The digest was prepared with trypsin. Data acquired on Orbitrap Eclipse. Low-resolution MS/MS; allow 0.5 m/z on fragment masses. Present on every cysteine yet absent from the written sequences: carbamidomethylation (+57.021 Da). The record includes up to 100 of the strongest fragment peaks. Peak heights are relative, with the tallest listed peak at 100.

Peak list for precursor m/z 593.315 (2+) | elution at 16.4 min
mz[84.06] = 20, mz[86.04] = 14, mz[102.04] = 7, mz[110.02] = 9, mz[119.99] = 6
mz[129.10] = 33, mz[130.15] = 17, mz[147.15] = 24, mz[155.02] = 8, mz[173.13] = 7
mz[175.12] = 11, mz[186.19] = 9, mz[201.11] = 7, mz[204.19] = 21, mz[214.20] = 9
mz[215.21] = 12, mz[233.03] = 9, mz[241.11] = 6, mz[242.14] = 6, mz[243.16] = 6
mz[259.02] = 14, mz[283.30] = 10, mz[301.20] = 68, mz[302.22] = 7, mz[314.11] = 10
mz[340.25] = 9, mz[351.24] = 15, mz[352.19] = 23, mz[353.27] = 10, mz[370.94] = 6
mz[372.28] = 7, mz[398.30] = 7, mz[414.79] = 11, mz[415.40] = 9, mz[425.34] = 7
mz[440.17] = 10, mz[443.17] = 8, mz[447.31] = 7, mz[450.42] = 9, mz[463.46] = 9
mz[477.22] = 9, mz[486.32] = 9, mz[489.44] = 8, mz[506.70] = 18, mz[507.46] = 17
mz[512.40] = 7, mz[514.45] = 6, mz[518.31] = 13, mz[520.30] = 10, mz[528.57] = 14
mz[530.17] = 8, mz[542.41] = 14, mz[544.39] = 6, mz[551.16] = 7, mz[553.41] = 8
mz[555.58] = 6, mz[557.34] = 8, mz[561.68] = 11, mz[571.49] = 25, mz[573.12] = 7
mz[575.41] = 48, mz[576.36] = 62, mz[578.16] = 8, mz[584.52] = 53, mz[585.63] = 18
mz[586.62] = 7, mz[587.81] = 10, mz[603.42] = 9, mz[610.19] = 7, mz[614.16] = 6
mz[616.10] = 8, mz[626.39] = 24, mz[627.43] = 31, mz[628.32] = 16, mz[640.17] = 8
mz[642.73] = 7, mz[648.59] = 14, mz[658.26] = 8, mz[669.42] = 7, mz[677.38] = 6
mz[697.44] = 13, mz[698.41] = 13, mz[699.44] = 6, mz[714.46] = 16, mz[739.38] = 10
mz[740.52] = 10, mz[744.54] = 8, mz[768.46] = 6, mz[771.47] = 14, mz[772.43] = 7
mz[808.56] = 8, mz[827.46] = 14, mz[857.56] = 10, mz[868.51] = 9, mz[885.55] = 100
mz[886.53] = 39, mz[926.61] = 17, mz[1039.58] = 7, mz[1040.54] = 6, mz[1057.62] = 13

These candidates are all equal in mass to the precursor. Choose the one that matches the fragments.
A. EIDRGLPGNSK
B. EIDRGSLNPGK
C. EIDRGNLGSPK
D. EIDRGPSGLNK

Candidate B.

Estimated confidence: 99%
Fragment matches: 147.15 y1, 204.19 y2, 301.20 y3, 414.79 y8^2, 243.16 b2, 514.45 b4, 658.26 b6, 771.47 b7, 885.55 b8, 129.10 y1-H2O, 186.19 y2-H2O, 283.30 y3-H2O, 398.30 y4-NH3, 340.25 b3-H2O, 553.41 b5-H2O, 868.51 b8-NH3, 102.04 a1, 215.21 a2, 486.32 a4, 584.52 parent-H2O^2, 86.04 imm. L/I, 772.43 b7+i, 886.53 b8+i